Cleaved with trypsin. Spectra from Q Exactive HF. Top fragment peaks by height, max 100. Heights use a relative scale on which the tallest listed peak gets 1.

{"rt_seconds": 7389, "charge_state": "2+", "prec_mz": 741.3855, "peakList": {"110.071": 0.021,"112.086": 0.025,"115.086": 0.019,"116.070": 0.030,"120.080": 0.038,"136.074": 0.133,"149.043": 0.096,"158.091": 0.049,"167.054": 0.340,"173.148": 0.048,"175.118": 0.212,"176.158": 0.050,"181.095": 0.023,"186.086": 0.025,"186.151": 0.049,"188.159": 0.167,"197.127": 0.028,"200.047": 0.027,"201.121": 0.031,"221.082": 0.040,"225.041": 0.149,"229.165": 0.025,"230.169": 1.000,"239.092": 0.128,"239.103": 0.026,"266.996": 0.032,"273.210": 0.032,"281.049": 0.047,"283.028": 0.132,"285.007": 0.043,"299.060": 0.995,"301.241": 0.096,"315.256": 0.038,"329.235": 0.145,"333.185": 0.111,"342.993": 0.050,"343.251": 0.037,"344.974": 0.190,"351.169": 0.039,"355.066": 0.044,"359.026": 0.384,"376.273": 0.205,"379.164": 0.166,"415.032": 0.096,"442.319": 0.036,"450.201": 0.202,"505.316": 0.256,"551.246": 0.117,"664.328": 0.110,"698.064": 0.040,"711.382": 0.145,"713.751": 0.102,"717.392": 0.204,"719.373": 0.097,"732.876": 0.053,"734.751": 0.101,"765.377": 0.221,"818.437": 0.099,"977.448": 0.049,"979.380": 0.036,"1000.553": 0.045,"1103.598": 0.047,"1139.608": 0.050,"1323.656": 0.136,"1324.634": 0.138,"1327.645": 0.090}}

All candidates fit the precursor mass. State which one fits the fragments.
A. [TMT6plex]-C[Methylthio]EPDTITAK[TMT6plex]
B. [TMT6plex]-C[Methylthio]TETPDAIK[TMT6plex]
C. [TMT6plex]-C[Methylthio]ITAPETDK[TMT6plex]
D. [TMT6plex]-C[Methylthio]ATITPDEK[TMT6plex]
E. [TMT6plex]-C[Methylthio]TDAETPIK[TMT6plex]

D, that is, [TMT6plex]-C[Methylthio]ATITPDEK[TMT6plex]. Ion matches (b and y): 3 for A, 3 for B, 5 for C, 11 for D and 3 for E.

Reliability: 99%
Fragment matches:
* 230.169 = cleaved tag
* 505.316 = y2
* 765.377 = b5
* 376.273 = y1
* 717.392 = y4
* 450.201 = b2
* 379.164 = b1
* 551.246 = b3
* 664.328 = b4
* 818.437 = y5
* 732.876 = prec-NH3 2+
* 977.448 = b7
* 1103.598 = y8
* 351.169 = a1